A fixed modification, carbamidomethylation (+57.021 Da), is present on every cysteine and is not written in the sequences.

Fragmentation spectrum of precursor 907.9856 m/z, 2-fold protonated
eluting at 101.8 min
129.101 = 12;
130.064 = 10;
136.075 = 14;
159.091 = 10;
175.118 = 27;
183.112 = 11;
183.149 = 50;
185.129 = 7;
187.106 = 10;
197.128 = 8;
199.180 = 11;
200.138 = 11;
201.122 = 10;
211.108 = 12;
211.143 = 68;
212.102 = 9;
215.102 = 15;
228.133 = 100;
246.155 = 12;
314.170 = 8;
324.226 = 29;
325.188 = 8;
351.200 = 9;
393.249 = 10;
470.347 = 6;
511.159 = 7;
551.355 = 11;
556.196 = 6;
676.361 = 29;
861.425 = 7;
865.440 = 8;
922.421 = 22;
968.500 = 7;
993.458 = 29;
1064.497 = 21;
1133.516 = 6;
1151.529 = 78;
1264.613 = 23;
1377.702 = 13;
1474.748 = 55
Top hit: INIPLISAAMDTVTEAR (prob. 0.99)
Elemental formula: C78H135N21O26S
Matched intensity: 77%
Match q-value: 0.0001
Protein match: Inosine-5'-monophosphate dehydrogenase (guaB, A0A0K2G9X3)
Measured neutral mass: 1813.957 Da
Residues whose order the peaks leave open: I1-N2, M10-D11, T12-E15
Interpreted peaks:
129.101 = 12 <?>;
130.064 = 10 <?>;
136.075 = 14 <?>;
159.091 = 10 <?>;
175.118 = 27 <y1>;
183.112 = 11 <IS-H2O internal>;
183.149 = 50 <IP-CO internal>;
185.129 = 7 <?>;
187.106 = 10 <?>;
197.128 = 8 <?>;
199.180 = 11 <?>;
200.138 = 11 <a2>;
201.122 = 10 <IS internal>;
211.108 = 12 <b2-NH3>;
211.143 = 68 <IP internal>;
212.102 = 9 <?>;
215.102 = 15 <?>;
228.133 = 100 <b2>;
246.155 = 12 <y2>;
314.170 = 8 <?>;
324.226 = 29 <IPL internal>;
325.188 = 8 <?>;
351.200 = 9 <?>;
393.249 = 10 <?>;
470.347 = 6 <?>;
511.159 = 7 <?>;
551.355 = 11 <b5>;
556.196 = 6 <?>;
676.361 = 29 <y6>;
861.425 = 7 <?>;
865.440 = 8 <?>;
922.421 = 22 <y8>;
968.500 = 7 <?>;
993.458 = 29 <y9>;
1064.497 = 21 <y10>;
1133.516 = 6 <y11-H2O>;
1151.529 = 78 <y11>;
1264.613 = 23 <y12>;
1377.702 = 13 <y13>;
1474.748 = 55 <y14>

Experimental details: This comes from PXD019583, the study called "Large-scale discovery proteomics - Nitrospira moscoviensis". Material from Nitrospira moscoviensis was analysed. Experimental condition: run type: fraction series; strain: M-1; genome: NZ_CP011801.1; material: cells; medium: NOB mineral salts medium with nitrite; setting: membrane bioreactor, steady state; extract: soluble protein fraction, high pH reversed-phase fractionated; fraction: high pH fraction 7. The digestion used trypsin. Instrument for these spectra: Q Exactive.